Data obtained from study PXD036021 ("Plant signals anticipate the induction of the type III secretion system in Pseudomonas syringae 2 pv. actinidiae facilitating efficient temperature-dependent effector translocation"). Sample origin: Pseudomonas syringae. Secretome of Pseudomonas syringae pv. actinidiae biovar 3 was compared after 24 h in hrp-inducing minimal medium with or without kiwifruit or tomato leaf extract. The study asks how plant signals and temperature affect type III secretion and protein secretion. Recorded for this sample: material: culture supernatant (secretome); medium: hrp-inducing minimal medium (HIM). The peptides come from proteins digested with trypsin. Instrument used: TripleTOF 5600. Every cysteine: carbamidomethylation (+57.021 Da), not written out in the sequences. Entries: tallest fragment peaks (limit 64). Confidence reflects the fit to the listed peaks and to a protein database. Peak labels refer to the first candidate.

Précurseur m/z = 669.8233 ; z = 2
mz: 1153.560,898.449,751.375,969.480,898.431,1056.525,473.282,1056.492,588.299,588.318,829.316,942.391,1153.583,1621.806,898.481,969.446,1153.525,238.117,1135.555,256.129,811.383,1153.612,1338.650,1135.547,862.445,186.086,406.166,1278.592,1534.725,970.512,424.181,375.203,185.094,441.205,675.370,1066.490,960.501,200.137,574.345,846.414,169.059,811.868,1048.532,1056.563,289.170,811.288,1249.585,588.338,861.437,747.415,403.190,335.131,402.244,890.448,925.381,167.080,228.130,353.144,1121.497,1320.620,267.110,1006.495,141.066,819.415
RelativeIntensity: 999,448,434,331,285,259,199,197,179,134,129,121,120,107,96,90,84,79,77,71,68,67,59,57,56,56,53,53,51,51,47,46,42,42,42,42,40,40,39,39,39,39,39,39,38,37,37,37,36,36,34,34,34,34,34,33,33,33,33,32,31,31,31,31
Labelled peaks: y3 +LNR = 402.24; y4 +A = 473.28; y5 +D = 588.32; y6 +Y = 751.38; y7 +F = 898.45; y8 +A = 969.48; y9 +S = 1056.53; y10 +P = 1153.56; b2 +AN = 186.09; b5 +PSA = 441.21; y10-18 = 1135.56; y11-18 = 1249.59; b2-17 = 169.06; b4-17 = 353.14; b5-17 = 424.18; p = 1338.65; PS-18 internal = 167.08; PS internal = 185.09; PSA-18 internal = 238.12; PSA internal = 256.13
Peptide call: ANPSAFYDALNR (99%)
Modified residues: none; Cleavages seen: 8 of 11; Stretches of unproven order: A1-N2, L10-R12